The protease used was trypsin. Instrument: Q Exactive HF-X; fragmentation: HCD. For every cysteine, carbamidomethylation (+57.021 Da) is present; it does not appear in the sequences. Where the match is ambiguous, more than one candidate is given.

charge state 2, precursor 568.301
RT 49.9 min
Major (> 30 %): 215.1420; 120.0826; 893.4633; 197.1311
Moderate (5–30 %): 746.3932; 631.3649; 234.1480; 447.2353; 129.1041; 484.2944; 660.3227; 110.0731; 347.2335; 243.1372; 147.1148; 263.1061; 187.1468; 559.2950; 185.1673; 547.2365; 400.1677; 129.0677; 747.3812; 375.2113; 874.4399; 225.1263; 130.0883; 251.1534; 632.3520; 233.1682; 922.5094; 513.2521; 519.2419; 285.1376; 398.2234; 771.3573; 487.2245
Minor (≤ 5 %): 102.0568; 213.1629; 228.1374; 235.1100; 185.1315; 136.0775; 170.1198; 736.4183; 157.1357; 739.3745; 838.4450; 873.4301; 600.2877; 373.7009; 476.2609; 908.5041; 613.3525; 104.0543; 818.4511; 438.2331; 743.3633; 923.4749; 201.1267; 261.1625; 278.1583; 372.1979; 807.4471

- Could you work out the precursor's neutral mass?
  1134.587 Da; that is (m/z − 1.00728) times 2.

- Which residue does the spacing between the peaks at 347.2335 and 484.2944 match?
  Spacing 137.0609 -> histidine (H), residue mass 137.0589.

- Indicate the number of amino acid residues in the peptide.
  A total of 9 residues.

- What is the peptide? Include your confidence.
  1. EIFDFHLSK [confident, 99%]

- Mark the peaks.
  [(215.1420, "a2"), (120.0826, "imm. F"), (893.4633, "y7"), (746.3932, "y6"), (631.3649, "y5"), (234.1480, "y2"), (447.2353, "y7^2"), (129.1041, "y1-H2O"), (484.2944, "y4"), (110.0731, "imm. H"), (347.2335, "y3"), (243.1372, "b2"), (147.1148, "y1"), (263.1061, "int(FD)"), (559.2950, "precursor-H2O^2"), (547.2365, "int(FDFH)"), (400.1677, "int(DFH)"), (225.1263, "b2-H2O"), (130.0883, "y1-NH3"), (251.1534, "int(HL)"), (233.1682, "int(IF-CO)"), (513.2521, "int(DFHL)"), (285.1376, "int(FH)"), (398.2234, "int(FHL)"), (771.3573, "b6-H2O"), (487.2245, "b4-H2O"), (102.0568, "a1"), (235.1100, "int(FD-CO)"), (373.7009, "y6^2"), (613.3525, "y5-H2O"), (438.2331, "y7-H2O^2"), (201.1267, "int(LS)"), (261.1625, "int(IF)"), (372.1979, "b3-H2O")]

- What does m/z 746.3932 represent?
  Identity of m/z 746.3932: y6 - the last 6 residues (DFHLSK), charge 1+.

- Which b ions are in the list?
  b2.

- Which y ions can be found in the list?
  y1, y2, y3, y4, y5, y6 and y7.

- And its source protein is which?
  Aldo/keto reductase (MX635_10690, A0AAW8RD79, Carnobacterium divergens), residues 244 to 252 (not unique: other genes encoding it, 1).